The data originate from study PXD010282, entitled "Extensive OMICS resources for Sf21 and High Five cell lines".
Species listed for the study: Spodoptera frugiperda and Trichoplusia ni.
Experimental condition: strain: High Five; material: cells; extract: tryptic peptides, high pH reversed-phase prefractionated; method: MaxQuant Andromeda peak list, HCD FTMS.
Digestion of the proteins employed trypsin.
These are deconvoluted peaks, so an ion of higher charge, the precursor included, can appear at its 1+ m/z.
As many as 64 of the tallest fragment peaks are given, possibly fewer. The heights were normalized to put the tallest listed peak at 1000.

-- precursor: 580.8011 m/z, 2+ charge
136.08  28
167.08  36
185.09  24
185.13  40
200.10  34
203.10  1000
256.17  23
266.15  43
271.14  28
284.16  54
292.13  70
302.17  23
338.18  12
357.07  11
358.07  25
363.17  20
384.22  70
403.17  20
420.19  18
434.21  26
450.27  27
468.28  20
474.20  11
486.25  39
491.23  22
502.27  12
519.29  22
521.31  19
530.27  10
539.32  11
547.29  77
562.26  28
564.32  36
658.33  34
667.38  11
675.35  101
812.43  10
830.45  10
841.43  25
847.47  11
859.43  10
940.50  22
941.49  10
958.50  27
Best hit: LAAQYQPSVPS [99%]
Modified residues: none
Chemical formula: C52H81N13O17
Calculated mass: 1159.5873 Da
Bond coverage: 7 of 10
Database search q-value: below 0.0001
Neutral mass: 1159.588 Da
Fragment assignments: {"203.10": "y2", "675.35": "b6", "547.29": "b5", "384.22": "b4", "292.13": "QY internal", "284.16": "y3-H2O", "185.13": "b2", "486.25": "y5", "200.10": "AQ internal", "658.33": "b6-NH3", "136.08": "Y immonium", "271.14": "AAQ internal", "958.50": "b9", "434.21": "AAQY internal", "841.43": "b8-H2O", "185.09": "y2-H2O", "302.17": "y3", "256.17": "b3", "519.29": "a5", "491.23": "AQYQ internal", "363.17": "AQY internal", "420.19": "QYQ internal", "530.27": "b5-NH3", "859.43": "b8"}